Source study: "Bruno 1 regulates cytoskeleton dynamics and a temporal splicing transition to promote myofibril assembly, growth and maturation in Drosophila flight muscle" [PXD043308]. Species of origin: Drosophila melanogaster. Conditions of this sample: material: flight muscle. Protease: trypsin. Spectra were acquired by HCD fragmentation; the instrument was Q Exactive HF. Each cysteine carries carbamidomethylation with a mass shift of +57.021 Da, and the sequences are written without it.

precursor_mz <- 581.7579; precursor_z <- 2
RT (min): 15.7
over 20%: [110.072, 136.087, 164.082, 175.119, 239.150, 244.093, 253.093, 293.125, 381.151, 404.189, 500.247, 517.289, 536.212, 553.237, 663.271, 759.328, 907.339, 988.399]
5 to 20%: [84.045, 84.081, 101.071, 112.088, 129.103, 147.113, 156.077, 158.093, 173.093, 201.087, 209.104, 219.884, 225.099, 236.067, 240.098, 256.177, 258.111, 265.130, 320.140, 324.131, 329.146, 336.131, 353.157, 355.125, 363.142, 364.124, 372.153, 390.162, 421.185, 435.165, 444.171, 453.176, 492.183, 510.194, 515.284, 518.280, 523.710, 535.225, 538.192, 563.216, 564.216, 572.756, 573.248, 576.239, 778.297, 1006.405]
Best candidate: VREDSGDNDR
Conf.: 99%
Modifications: none
Matched intensity: 35%
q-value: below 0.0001
Source protein: LD40489p (SF2, Q9V3W7)
Location: 186-195
Interpreted peaks:
- y1, 175.119
- y3, 404.189
- y5, 576.239
- y6, 663.271
- y7, 778.297
- y8, 907.339
- b2, 256.177
- b4, 500.247
- b7, 759.328
- b9, 988.399
- y1-NH3, 158.093
- y9-NH3++, 523.710
- b2-NH3, 239.150
- prec-H2O++, 572.756
- prec-NH3++, 573.248
- immonium E-H2O, 84.045
- immonium R-NH3, 112.088